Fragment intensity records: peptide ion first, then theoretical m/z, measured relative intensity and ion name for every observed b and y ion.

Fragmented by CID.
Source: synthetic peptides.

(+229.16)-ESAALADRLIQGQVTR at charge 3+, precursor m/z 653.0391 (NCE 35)
276.1666 3 y(2)
359.2128 10 b(1)
375.2350 3 y(3)
446.2448 4 b(2)
503.2936 4 y(4)
517.2819 12 b(3)
522.2878 29 b(8)²⁺
535.8251 100 y(9)²⁺
560.3151 36 y(5)
578.8298 16 b(9)²⁺
588.3190 37 b(4)
593.3386 7 y(10)²⁺
628.8571 3 y(11)²⁺
635.3718 31 b(10)²⁺
685.3992 8 y(12)²⁺
688.3737 27 y(6)
699.4011 36 b(11)²⁺
701.4031 37 b(5)
720.9177 7 y(13)²⁺
727.9119 14 b(12)²⁺
756.4363 13 y(14)²⁺
772.4402 18 b(6)
791.9412 94 b(13)²⁺
799.9523 51 y(15)²⁺
801.4577 41 y(7)
841.4753 47 b(14)²⁺
887.4672 66 b(7)
891.9992 30 b(15)²⁺
914.5418 32 y(8)
1070.6429 3 y(9)
1269.7365 1 b(10)

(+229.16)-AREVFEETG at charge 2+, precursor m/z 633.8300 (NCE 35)
301.2073 2 b(1)
306.1296 1 y(3)
343.2133 4 b(4)²⁺
416.7476 13 b(5)²⁺
457.3084 3 b(2)
481.2689 59 b(6)²⁺
545.7902 100 b(7)²⁺
582.2406 26 y(5)
586.3510 7 b(3)
596.3140 33 b(8)²⁺
681.3090 1 y(6)
685.4194 6 b(4)
832.4879 8 b(5)
961.5305 12 b(6)
966.4527 2 y(8)
1090.5730 14 b(7)

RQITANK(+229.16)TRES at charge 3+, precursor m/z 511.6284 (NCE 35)
250.1530 1 b(4)²⁺
285.1670 1 b(2)
391.1936 2 y(3)
398.2510 4 b(3)
425.2532 3 y(5)²⁺
492.2412 17 y(4)
499.2987 8 b(4)
517.7932 2 y(7)²⁺
521.3220 20 b(7)²⁺
568.3171 11 y(8)²⁺
570.3358 3 b(5)
571.8458 15 b(8)²⁺
624.8591 22 y(9)²⁺
684.3787 3 b(6)
688.8884 100 y(10)²⁺

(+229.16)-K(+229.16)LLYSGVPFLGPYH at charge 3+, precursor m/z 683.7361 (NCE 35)
294.2177 3 b(1)²⁺
319.1401 2 y(2)
350.7597 5 b(2)²⁺
407.3018 12 b(3)²⁺
415.7134 5 y(7)²⁺
416.1928 9 y(3)
473.2143 16 y(4)
488.8334 10 b(4)²⁺
532.3494 6 b(5)²⁺
560.8602 36 b(6)²⁺
586.2984 10 y(5)
587.4281 5 b(1)
610.3943 100 b(7)²⁺
618.8060 1 y(11)²⁺
658.9208 7 b(8)²⁺
675.3481 5 y(12)²⁺
700.5121 1 b(2)
732.4550 55 b(9)²⁺
733.3668 13 y(6)
788.9970 40 b(10)²⁺
813.5963 3 b(3)
817.5078 72 b(11)²⁺
830.4196 25 y(7)
866.0341 5 b(12)²⁺
947.5658 47 b(13)²⁺
976.6595 2 b(4)
986.5094 2 y(9)
1063.6915 1 b(5)
1073.5415 3 y(10)
1120.7130 3 b(6)
1219.7815 25 b(7)
1236.6047 3 y(11)
1463.9026 2 b(9)
1634.0082 1 b(11)

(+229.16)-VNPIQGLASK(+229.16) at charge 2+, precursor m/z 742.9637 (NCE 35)
329.2386 40 b(1)
376.2757 23 y(1)
416.7581 2 y(6)²⁺
443.2816 58 b(2)
463.3078 33 y(2)
473.3002 2 y(7)²⁺
521.8265 2 y(8)²⁺
534.3448 40 y(3)
540.3343 9 b(3)
578.8480 2 y(9)²⁺
647.4290 12 y(4)
653.4184 25 b(4)
704.4504 66 y(5)
781.4769 35 b(5)
832.5090 32 y(6)
838.4984 12 b(6)
945.5930 7 y(7)
951.5825 23 b(7)
1022.6196 23 b(8)
1042.6458 100 y(8)
1109.6516 11 b(9)
1156.6887 76 y(9)

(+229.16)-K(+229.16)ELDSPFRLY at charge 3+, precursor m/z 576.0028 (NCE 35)
294.2177 2 b(1)²⁺
295.1652 1 y(2)
358.7390 15 b(2)²⁺
415.2810 6 b(3)²⁺
449.2269 5 y(7)²⁺
472.7945 100 b(4)²⁺
516.3105 16 b(5)²⁺
564.8369 1 b(6)²⁺
638.3711 6 b(7)²⁺
695.3875 6 y(5)
716.4707 2 b(2)
782.4196 40 y(6)
897.4465 3 y(7)
1010.5306 3 y(8)
1139.5731 1 y(9)